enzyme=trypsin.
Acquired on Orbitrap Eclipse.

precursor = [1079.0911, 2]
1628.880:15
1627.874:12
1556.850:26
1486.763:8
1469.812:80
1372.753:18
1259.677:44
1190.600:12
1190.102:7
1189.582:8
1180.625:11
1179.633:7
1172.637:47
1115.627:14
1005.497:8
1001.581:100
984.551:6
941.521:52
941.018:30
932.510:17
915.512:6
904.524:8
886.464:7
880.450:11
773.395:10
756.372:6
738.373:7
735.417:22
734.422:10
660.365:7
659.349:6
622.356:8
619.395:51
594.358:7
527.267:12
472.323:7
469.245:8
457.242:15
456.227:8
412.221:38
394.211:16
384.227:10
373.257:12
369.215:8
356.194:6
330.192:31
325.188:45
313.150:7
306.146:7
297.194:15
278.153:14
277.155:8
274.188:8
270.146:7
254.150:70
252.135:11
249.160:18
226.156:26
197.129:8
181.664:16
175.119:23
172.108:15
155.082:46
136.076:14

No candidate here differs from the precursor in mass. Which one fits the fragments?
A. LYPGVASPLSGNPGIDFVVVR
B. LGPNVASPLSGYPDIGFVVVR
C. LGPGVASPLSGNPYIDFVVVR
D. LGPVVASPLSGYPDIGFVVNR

Answer A: LYPGVASPLSGNPGIDFVVVR.

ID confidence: firm
Annotated peaks: 136.076 imm Y, 155.082 internal PG, 175.119 y1, 249.160 a2, 254.150 internal PGV, 274.188 y2, 277.155 b2, 325.188 internal PGVA, 356.194 b3-H2O, 369.215 internal ASPL, 373.257 y3, 412.221 internal PGVAS, 469.245 internal PLSGN, 472.323 y4, 619.395 y5, 734.422 y6, 735.417 y14++, 904.524 y8, 932.510 y19-NH3++, 941.018 y19++, 941.521 y19++ iso1, 984.551 y9-NH3, 1001.581 y9, 1115.627 y10, 1172.637 y11, 1259.677 y12, 1372.753 y13, 1469.812 y14, 1556.850 y15, 1627.874 y16, 1628.880 y16 iso1